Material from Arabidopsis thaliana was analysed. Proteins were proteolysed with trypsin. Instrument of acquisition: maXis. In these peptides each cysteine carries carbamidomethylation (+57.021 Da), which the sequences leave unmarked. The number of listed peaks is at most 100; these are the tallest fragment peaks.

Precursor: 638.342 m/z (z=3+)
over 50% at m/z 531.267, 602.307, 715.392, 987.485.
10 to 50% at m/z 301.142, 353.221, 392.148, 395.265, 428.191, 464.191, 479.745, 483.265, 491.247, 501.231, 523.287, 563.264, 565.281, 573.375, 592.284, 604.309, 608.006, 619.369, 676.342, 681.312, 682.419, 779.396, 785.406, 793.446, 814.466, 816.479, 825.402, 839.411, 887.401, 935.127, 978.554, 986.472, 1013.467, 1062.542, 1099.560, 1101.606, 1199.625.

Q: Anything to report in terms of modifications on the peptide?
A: Negative.

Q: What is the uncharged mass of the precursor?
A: It is 1912.004 Da, since (m/z − 1.00728) × 3 gives that value.

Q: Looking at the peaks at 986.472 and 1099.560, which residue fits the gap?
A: The gap comes to 113.088. The residue that fits is leucine or isoleucine (L/I), residue mass 113.084.

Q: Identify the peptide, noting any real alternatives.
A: YHYVLYFLVLAMQPR, near certain, 99%

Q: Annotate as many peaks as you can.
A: 531.267 (y4), 602.307 (y5), 715.392 (y6), 814.466 (y7), 464.191 (b3), 563.264 (b4), 676.342 (b5), 839.411 (b6), 986.472 (b7), 1099.560 (b8)

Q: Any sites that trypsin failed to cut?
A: The peptide contains none.